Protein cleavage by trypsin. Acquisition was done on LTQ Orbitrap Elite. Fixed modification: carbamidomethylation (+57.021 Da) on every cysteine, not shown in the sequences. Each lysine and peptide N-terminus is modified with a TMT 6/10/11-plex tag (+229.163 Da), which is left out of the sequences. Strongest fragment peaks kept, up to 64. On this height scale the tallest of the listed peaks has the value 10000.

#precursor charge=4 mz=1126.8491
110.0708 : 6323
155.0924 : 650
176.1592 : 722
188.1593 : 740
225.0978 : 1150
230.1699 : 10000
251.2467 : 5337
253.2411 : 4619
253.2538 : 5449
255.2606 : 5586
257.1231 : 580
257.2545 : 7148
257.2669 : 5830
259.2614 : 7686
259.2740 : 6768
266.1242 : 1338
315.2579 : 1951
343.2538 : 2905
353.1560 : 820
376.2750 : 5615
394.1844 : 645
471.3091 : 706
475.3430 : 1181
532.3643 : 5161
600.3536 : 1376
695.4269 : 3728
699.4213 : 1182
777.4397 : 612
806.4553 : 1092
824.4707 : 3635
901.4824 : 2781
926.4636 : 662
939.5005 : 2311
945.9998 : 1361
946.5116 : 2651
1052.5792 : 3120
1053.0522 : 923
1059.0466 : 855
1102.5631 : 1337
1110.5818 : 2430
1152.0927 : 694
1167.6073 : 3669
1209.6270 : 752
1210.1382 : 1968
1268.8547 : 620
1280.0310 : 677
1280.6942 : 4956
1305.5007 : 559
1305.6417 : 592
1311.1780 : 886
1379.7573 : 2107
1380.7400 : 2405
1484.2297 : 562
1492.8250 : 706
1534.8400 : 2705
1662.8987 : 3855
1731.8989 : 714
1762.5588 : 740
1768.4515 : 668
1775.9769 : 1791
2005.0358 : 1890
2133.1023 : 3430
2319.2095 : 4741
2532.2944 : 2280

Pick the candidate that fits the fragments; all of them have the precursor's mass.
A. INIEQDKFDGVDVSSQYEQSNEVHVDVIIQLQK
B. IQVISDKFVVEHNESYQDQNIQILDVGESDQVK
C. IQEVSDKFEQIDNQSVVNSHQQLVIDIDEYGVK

C = IQEVSDKFEQIDNQSVVNSHQQLVIDIDEYGVK. Matched b and y ions stand at 3 for A, 5 for B and 26 for C.

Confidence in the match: 0.99
Fragment assignments: imm H (110.0708); int. SH (225.0978); tag ion (230.1699); int. QQ (257.1231); int. HQ (266.1242); a1 (315.2579); b1 (343.2538); int. SHQ (353.1560); y1 (376.2750); int. HQQ (394.1844); b2 (471.3091); y2 (475.3430); y3 (532.3643); b3 (600.3536); y4 (695.4269); b4 (699.4213); y5-H2O (806.4553); y5 (824.4707); b6 (901.4824); y6 (939.5005); b12++ (945.9998); y7 (1052.5792); b15++ (1110.5818); y8 (1167.6073); b17++ (1209.6270); b17++ 13C (1210.1382); y9 (1280.6942); y10 (1379.7573); y11 (1492.8250); b9 (1534.8400); b10 (1662.8987); b11 (1775.9769); b13 (2005.0358); b14 (2133.1023); b16 (2319.2095); b18 (2532.2944)